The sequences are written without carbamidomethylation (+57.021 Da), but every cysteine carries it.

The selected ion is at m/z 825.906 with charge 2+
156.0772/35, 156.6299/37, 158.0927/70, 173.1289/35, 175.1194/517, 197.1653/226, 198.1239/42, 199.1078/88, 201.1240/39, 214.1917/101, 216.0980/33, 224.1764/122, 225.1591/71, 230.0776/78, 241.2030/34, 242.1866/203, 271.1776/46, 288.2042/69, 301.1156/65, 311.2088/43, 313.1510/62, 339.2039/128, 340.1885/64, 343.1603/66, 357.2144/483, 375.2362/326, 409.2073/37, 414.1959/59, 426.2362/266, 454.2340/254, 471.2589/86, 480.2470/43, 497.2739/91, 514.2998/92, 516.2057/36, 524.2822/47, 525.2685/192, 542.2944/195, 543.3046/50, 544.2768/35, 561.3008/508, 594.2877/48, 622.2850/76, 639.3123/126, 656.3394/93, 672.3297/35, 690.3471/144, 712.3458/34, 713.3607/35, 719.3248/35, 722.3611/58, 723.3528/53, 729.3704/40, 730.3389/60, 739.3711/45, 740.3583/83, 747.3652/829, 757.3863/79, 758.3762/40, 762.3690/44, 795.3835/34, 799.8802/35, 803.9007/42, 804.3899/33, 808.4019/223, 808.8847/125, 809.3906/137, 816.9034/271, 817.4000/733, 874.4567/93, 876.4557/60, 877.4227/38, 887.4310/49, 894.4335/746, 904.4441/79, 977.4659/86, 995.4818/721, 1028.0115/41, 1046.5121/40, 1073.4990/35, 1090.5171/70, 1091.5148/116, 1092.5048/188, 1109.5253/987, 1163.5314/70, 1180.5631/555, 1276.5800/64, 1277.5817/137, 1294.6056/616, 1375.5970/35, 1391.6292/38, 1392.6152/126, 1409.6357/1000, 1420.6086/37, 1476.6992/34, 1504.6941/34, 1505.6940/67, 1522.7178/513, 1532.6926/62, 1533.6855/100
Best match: KLDNANTFGEGESLR
Confidence: 99%
PTMs: none
Explained intensity: 82%
Bonds covered: 13 of 14
Protein: K Homology domain-containing protein (A0A8R2QUL6)
Residues: 83-97
Protein's organism: Bombyx mori
Residues the ladder does not order: G11-E12
Fragment matches:
- y1-NH3, 158.0927
- SL-CO internal, 173.1289
- y1, 175.1194
- SL internal, 201.1240
- a2, 214.1917
- NT internal, 216.0980
- b2-H2O, 224.1764
- b2-NH3, 225.1591
- DN internal, 230.0776
- b2, 242.1866
- y2-NH3, 271.1776
- y2, 288.2042
- DNA internal, 301.1156
- b3-H2O, 339.2039
- b3-NH3, 340.1885
- LDN internal, 343.1603
- b3, 357.2144
- y3, 375.2362
- b4-NH3, 454.2340
- b4, 471.2589
- a5, 514.2998
- b5-H2O, 524.2822
- b5-NH3, 525.2685
- b5, 542.2944
- y5-NH3, 544.2768
- y5, 561.3008
- b6-NH3, 639.3123
- b6, 656.3394
- y6-H2O, 672.3297
- y6, 690.3471
- y7-NH3, 730.3389
- b7-H2O, 739.3711
- b7-NH3, 740.3583
- y7, 747.3652
- b7, 757.3863
- p-H2O(2+), 816.9034
- p-NH3(2+), 817.4000
- b8-NH3, 887.4310
- y8, 894.4335
- y9-H2O, 977.4659
- y9, 995.4818
- b10-NH3, 1073.4990
- b10, 1090.5171
- y10-H2O, 1091.5148
- y10-NH3, 1092.5048
- y10, 1109.5253
- y11-NH3, 1163.5314
- y11, 1180.5631
- b12, 1276.5800
- y12-NH3, 1277.5817
- y12, 1294.6056
- y13-H2O, 1391.6292
- y13-NH3, 1392.6152
- y13, 1409.6357
- b14, 1476.6992
- y14-H2O, 1504.6941
- y14-NH3, 1505.6940
- y14, 1522.7178

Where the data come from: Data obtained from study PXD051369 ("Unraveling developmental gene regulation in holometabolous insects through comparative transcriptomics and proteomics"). organism=Bombyx mori. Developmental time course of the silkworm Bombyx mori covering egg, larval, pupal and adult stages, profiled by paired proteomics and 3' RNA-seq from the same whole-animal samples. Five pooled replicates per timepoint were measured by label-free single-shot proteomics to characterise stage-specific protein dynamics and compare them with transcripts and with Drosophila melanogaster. Sample conditions: material: whole animal; time: pupa, day 3 post-pupation; stage: pupa. Protease used: trypsin. These are HCD spectra acquired on Orbitrap Exploris 480.